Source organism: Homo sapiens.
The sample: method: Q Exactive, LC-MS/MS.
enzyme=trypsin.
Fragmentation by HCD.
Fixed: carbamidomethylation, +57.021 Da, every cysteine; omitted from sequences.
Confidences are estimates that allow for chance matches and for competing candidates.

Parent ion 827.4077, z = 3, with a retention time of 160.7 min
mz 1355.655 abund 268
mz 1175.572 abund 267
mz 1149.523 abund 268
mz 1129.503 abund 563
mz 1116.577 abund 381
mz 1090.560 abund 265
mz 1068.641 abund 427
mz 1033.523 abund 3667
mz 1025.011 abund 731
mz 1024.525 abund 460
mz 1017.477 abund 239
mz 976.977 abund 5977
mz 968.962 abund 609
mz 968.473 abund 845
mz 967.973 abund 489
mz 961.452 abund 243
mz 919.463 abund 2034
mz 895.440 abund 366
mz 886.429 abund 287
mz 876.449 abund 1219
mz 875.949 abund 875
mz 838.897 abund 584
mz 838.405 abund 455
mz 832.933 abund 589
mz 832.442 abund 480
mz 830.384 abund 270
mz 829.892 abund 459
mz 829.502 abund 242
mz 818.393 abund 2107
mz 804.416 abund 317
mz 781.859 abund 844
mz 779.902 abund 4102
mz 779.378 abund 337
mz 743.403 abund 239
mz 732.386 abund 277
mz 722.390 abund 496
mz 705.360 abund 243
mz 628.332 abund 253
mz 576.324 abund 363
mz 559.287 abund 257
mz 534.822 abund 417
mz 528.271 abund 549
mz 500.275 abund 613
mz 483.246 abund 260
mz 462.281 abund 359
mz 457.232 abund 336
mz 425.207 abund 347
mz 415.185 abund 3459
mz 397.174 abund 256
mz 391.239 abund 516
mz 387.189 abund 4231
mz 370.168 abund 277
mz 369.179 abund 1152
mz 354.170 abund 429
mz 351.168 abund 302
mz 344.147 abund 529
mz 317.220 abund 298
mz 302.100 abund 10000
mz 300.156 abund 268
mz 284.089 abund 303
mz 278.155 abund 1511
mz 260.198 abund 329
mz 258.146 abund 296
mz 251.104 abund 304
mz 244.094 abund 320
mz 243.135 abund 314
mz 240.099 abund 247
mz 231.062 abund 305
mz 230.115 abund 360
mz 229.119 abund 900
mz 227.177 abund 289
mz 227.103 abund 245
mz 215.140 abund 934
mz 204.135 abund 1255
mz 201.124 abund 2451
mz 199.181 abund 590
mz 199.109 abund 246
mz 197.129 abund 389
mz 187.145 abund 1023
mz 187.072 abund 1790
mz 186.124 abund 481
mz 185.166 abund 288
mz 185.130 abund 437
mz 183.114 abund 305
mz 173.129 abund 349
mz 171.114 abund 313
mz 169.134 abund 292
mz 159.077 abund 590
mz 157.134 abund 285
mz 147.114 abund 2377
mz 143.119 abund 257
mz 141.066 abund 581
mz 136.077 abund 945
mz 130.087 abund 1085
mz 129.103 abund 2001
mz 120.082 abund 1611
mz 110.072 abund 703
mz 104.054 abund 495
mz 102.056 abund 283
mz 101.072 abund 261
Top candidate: ADDIIN[Deamidated]SSGYRIGPSEVENALMK
Match confidence: 99%
Modifications: deamidation on N6
Formula: C105H170N28O39S
Precursor mass error: +4.5 ppm
Bond coverage: 16 of 22
Protein: Acyl-coenzyme A synthetase ACSM2B, mitochondrial (ACSM2B, Q68CK6)
Stretches of unproven order: A1-D2, G9-Y10, R11-G13, P14-E16
Peak labels:
y1 147.114
y2 278.155
y3 391.239
y4 462.281
y5 576.324
y6 705.360
y10(2+) 559.287
y13(2+) 722.390
y15(2+) 832.442
y16(2+) 875.949
y17(2+) 919.463
y18(2+) 976.977
y19(2+) 1033.523
b2 187.072
b3 302.100
b4 415.185
b5 528.271
b16(2+) 838.897
y1-H2O 129.103
y1-NH3 130.087
y18-H2O(2+) 967.973
y18-NH3(2+) 968.473
y19-H2O(2+) 1024.525
y19-NH3(2+) 1025.011
b3-H2O 284.089
b4-H2O 397.174
b16-H2O(2+) 829.892
b16-NH3(2+) 830.384
a2 159.077
a4 387.189
a5 500.275
internal IG-CO 143.119
internal AL-CO 157.134
internal IG 171.114
internal AL 185.130
internal II-CO 199.181
internal DI-CO 201.124
internal II 227.177
internal DI 229.119
internal DD 231.062
internal EN 244.094
internal DDI 344.147
internal DDII 457.232
imm. E 102.056
imm. M 104.054
imm. Y 136.077
y16(2+) iso1 876.449